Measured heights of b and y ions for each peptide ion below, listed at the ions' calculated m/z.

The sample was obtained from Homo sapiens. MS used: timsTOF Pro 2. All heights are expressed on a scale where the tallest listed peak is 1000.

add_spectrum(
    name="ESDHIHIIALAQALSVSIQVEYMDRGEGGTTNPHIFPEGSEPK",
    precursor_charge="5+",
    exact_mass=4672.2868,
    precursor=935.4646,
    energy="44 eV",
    peaks={373.208: (761, "y3"), 416.701: (402, "b7(2+)"), 473.243: (820, "b8(2+)"), 508.762: (1000, "b9(2+)"), 517.262: (744, "y5"), 565.304: (761, "b10(2+)"), 582.252: (350, "b5"), 600.822: (889, "b11(2+)"), 619.314: (709, "y11(2+)"), 664.852: (615, "b12(2+)"), 700.370: (769, "b13(2+)"), 719.311: (889, "b6"), 756.912: (530, "b14(2+)"), 777.383: (85, "y14(2+)"), 805.894: (607, "y15(2+)"), 832.395: (154, "b7"), 834.405: (641, "y16(2+)"), 890.425: (521, "y8"), 893.478: (496, "b17(2+)"), 898.926: (718, "y17(2+)"), 927.437: (342, "y18(2+)"), 945.479: (496, "b8"), 1016.516: (496, "b9"), 1063.001: (966, "y20(2+)"), 1129.600: (769, "b10"), 1200.637: (316, "b11"), 1209.637: (350, "b22(2+)")}
)

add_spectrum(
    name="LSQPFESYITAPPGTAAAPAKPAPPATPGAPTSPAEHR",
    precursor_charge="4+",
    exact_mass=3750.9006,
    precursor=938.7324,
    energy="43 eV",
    peaks={201.123: (96, "b2"), 305.159: (115, "y5(2+)"), 312.178: (109, "y2"), 329.182: (235, "b3"), 348.675: (274, "y6(2+)"), 426.235: (74, "b4"), 447.725: (395, "y8(2+)"), 483.244: (137, "y9(2+)"), 511.754: (129, "y10(2+)"), 512.258: (148, "y4"), 560.281: (1000, "y11(2+)"), 573.303: (238, "b5"), 609.310: (216, "y5"), 610.805: (178, "y12(2+)"), 694.849: (192, "y14(2+)"), 696.342: (148, "y6"), 702.346: (148, "b6"), 743.376: (131, "y15(2+)"), 789.378: (143, "b7"), 797.390: (183, "y7"), 827.421: (104, "y17(2+)"), 894.443: (480, "y8"), 952.441: (220, "b8"), 965.480: (93, "y9"), 975.513: (189, "y20(2+)"), 1011.032: (90, "y21(2+)"), 1022.501: (353, "y10"), 1046.550: (104, "y22(2+)"), 1065.525: (180, "b9"), 1082.069: (132, "y23(2+)"), 1119.554: (406, "y11"), 1132.593: (121, "y24(2+)"), 1134.089: (247, "b23(2+)"), 1161.104: (151, "y25(2+)"), 1166.573: (220, "b10"), 1209.630: (176, "y26(2+)"), 1220.602: (150, "y12"), 1237.610: (219, "b11"), 1258.156: (236, "y27(2+)"), 1266.660: (157, "b26(2+)"), 1291.639: (126, "y13"), 1293.675: (170, "y28(2+)"), 1317.184: (80, "b27(2+)"), 1334.663: (58, "b12"), 1344.199: (145, "y29(2+)"), 1653.834: (85, "y17")}
)

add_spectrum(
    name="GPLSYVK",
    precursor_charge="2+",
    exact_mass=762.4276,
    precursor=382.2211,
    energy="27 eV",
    peaks={246.181: (238, "y2"), 409.245: (310, "y3"), 496.277: (1000, "y4"), 609.361: (631, "y5"), 706.413: (288, "y6")}
)

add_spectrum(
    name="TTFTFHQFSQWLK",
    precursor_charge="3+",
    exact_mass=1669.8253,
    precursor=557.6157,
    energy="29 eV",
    peaks={260.197: (248, "y2"), 350.171: (154, "b3"), 446.276: (122, "y3"), 468.751: (176, "y7(2+)"), 537.280: (551, "y8(2+)"), 574.335: (114, "y4"), 610.814: (557, "y9(2+)"), 661.338: (258, "y10(2+)"), 661.367: (224, "y5"), 734.872: (1000, "y11(2+)"), 785.396: (240, "y12(2+)"), 808.435: (248, "y6"), 863.405: (271, "b7"), 936.494: (86, "y7"), 1073.553: (78, "y8"), 1225.564: (200, "b10"), 1321.669: (124, "y10")}
)